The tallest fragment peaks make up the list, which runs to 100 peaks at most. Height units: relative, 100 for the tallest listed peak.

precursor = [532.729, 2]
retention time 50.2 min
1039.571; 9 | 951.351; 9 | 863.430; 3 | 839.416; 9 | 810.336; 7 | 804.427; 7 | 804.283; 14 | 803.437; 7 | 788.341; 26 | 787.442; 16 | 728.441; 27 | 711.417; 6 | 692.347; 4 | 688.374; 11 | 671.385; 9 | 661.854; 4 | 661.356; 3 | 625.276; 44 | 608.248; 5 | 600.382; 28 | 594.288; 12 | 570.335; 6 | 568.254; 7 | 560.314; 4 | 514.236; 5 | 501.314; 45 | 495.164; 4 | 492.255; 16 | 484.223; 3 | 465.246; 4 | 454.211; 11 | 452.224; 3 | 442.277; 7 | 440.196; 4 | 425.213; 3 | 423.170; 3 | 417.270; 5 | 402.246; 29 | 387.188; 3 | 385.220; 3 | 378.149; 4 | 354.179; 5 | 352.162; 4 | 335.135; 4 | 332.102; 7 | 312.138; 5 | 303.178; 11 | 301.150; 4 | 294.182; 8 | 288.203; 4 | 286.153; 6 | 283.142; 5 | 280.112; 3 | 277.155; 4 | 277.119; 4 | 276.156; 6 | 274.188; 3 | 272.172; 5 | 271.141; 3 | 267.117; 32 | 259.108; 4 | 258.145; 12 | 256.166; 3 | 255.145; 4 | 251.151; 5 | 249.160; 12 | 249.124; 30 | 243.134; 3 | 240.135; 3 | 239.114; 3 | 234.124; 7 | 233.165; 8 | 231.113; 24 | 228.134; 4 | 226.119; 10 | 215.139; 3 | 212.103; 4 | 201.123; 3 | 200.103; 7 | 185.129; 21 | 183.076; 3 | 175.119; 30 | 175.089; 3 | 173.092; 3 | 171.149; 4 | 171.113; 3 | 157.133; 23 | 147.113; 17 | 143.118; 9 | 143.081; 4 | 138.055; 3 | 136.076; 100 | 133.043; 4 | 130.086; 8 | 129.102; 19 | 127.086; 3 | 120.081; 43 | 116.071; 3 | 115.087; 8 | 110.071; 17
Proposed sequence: EFYGNC[+57.0215]FK (prob. 99%)
Share of listed intensity explained: 34%; From protein: Polyamine aminopropyltransferase (speE, A0A857DGS8); Protein positions: 170-177; Taxon: Dehalobacter restrictus; Order taken from the database: E1-F2
Fragment annotation:
- 120.081: F immonium
- 129.102: y1-H2O+
- 130.086: y1-NH3+
- 133.043: C(cam) immonium
- 136.076: Y immonium
- 147.113: y1+
- 249.124: a2+
- 259.108: b2-H2O+
- 277.119: b2+
- 277.155: y2-NH3+
- 294.182: y2+
- 332.102: int GNC[+57.0215]
- 335.135: int YGN
- 454.211: y3+
- 495.164: int YGNC[+57.0215]
- 568.254: y4+
- 608.248: y5-NH3+
- 625.276: y5+
- 788.341: y6+

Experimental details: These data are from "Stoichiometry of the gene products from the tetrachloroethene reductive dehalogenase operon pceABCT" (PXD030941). Sample source (organism): Dehalobacter restrictus. enzyme=trypsin. Recorded with HCD fragmentation (instrument: Orbitrap Exploris 480).